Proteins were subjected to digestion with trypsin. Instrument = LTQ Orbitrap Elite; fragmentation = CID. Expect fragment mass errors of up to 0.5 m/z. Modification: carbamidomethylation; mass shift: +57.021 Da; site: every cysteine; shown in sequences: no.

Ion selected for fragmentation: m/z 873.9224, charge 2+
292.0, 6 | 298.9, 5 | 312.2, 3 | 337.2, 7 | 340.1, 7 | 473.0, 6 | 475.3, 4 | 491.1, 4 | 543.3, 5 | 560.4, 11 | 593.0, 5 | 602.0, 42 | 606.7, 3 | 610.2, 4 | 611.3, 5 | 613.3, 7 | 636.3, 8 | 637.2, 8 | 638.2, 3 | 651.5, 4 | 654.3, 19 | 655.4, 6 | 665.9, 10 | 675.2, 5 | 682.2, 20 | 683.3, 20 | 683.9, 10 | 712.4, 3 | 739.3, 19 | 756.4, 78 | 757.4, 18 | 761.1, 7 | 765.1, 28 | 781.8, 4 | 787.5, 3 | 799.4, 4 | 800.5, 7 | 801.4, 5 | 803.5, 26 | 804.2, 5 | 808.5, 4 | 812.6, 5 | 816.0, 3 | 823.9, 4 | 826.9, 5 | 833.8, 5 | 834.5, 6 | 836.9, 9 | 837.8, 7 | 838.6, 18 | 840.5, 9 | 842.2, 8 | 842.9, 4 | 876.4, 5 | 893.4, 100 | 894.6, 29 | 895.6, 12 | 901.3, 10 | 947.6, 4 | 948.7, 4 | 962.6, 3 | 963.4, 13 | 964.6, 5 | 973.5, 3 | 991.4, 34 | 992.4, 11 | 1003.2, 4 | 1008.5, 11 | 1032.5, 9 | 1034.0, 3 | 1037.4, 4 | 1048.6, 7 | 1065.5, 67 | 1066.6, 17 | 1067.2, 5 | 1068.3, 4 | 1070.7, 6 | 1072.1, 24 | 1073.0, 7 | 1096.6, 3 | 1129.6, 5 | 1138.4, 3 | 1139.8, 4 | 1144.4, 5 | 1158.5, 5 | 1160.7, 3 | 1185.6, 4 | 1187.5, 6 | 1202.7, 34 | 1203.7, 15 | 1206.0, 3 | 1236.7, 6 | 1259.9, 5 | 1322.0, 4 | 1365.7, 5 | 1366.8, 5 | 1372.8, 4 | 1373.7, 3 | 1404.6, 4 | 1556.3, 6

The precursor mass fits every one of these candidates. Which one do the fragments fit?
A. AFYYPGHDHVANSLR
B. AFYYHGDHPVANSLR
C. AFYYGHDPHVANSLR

Candidate B.

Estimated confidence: 99%
Matched peaks:
893.4 → y(8)
756.4 → y(7)
1065.5 → y(10)
602.0 → y(11)(2+)
991.4 → b(8)
1202.7 → y(11)
894.6 → y(8)+i
765.1 → y(13)(2+)
683.3 → y(12)(2+)
682.2 → b(5)
739.3 → b(6)
654.3 → a(5)
757.4 → y(7)+i
838.6 → y(14)(2+)
1066.6 → y(10)+i
1203.7 → y(11)+i
963.4 → a(8)
992.4 → b(8)+i
1008.5 → y(9)
560.4 → y(5)
1187.5 → b(10)
543.3 → y(5)-17
1365.7 → y(12)
1366.8 → y(12)+i
1185.6 → y(11)-17